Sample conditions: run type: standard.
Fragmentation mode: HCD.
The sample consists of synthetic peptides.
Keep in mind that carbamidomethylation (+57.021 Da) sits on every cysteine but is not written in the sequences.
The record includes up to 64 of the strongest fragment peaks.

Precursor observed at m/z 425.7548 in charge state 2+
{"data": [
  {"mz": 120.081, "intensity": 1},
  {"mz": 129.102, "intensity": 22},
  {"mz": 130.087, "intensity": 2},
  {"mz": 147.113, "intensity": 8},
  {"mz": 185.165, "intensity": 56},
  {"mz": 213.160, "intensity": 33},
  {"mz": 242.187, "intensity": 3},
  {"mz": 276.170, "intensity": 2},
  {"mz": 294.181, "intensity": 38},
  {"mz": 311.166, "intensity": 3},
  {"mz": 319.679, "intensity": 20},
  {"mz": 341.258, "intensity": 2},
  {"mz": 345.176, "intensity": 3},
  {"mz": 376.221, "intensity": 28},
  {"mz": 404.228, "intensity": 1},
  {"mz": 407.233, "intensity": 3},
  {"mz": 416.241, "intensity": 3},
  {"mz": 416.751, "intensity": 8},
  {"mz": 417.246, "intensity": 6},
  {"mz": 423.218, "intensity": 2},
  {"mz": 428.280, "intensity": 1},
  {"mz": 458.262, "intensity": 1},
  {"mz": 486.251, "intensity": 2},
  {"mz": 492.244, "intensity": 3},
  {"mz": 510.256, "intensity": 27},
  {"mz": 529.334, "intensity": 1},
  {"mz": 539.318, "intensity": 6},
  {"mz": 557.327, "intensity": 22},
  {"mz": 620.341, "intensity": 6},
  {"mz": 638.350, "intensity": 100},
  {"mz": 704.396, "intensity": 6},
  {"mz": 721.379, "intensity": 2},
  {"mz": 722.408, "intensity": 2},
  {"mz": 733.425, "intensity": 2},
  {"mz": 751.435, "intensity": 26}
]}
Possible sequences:
1. VLKSEFK, 99%
Molecular formula: C40H67N9O11; Calculated mass: 849.4960 Da; Mass error: -1.1 ppm; Matched intensity: 96%; Bond coverage: 5 of 6; Neutral mass: 849.495 Da; Order taken from the database: S4-E5
Fragment ions:
m/z 638.35: y5
m/z 185.17: a2
m/z 294.18: y2
m/z 213.16: b2
m/z 376.22: y6++
m/z 510.26: y4
m/z 751.44: y6
m/z 129.10: y1-H2O
m/z 557.33: b5
m/z 319.68: y5++
m/z 147.11: y1
m/z 416.75: precursor-H2O++
m/z 539.32: b5-H2O
m/z 417.25: precursor-NH3++
m/z 704.40: b6
m/z 620.34: y5-H2O
m/z 492.24: y4-H2O
m/z 242.19: internal-LK
m/z 345.18: internal-KSE
m/z 311.17: y5-NH3++
m/z 276.17: y2-H2O
m/z 130.09: y1-NH3
m/z 341.26: b3
m/z 733.43: y6-H2O
m/z 529.33: a5
m/z 458.26: internal-LKSE
m/z 120.08: imm. F